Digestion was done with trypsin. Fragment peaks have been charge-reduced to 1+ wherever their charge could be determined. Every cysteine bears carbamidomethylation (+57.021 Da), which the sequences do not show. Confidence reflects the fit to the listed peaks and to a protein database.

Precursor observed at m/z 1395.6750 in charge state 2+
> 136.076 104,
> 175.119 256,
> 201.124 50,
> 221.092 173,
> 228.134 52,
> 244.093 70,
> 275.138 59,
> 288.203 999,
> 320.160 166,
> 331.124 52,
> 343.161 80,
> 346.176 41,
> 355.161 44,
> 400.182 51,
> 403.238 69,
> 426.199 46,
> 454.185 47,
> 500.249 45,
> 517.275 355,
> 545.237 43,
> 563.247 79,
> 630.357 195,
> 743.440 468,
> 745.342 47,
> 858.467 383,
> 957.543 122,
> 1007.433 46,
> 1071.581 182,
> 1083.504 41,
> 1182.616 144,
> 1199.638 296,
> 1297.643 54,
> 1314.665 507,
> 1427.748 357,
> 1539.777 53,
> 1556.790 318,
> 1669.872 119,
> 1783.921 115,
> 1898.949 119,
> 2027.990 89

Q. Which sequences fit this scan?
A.
#1 YGVAGDSLEDNLEIDQNVDLINDLR, probability 99%

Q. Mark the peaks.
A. 136.076 = immonium Y, 175.119 = y_1, 201.124 = internal SL, 221.092 = b_2, 228.134 = internal NL, 244.093 = internal DQ, 288.203 = y_2, 320.160 = b_3, 331.124 = internal AGDS, 343.161 = internal DNL, 500.249 = y_4-NH3, 517.275 = y_4, 545.237 = b_6-H2O, 563.247 = b_6, 630.357 = y_5, 743.440 = y_6, 858.467 = y_7, 957.543 = y_8, 1007.433 = b_10, 1071.581 = y_9, 1182.616 = y_10-NH3, 1199.638 = y_10, 1297.643 = y_11-NH3, 1314.665 = y_11, 1427.748 = y_12, 1539.777 = y_13-NH3, 1556.790 = y_13, 1669.872 = y_14, 1783.921 = y_15, 1898.949 = y_16, 2027.990 = y_17

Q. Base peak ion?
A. m/z 288.203 is identified as y_2, representing the last 2 residues (LR), charge 1+.

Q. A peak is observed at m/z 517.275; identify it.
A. m/z: 517.275 | Ion: y_4 | Description: the last 4 residues (NDLR), charge 1+